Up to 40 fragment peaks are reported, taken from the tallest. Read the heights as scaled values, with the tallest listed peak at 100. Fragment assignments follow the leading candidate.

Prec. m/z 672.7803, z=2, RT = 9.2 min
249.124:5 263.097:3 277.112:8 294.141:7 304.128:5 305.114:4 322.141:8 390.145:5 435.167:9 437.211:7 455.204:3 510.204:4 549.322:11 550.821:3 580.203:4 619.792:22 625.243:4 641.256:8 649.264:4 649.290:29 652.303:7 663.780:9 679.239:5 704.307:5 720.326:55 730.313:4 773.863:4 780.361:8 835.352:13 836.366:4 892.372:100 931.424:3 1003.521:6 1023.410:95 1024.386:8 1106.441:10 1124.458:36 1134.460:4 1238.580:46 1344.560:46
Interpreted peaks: 437.21 y3, 649.29 y5, 720.33 y6, 835.35 y7, 892.37 y8, 1023.41 y9, 1124.46 y10, 322.14 b2, 1106.44 y10-H2O, 304.13 b2-H2O, 435.17 b3-H2O, 294.14 a2
Candidate: (+57.02)-YTMGDAPDFDR (moderate)
Observed mass: 1343.546 Da

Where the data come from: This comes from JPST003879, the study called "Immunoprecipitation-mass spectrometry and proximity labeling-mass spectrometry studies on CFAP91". Organism of origin: Mus musculus. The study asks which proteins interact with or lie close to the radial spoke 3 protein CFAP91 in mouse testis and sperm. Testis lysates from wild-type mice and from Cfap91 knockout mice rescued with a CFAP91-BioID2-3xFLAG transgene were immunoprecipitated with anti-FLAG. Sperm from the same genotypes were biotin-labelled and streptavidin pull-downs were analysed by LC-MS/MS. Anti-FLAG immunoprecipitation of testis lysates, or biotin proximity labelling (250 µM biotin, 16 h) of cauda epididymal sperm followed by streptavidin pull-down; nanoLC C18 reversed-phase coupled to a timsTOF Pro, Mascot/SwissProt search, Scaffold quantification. The sample: method: nanoLC-MS/MS, timsTOF Pro. Proteolysis was carried out with trypsin.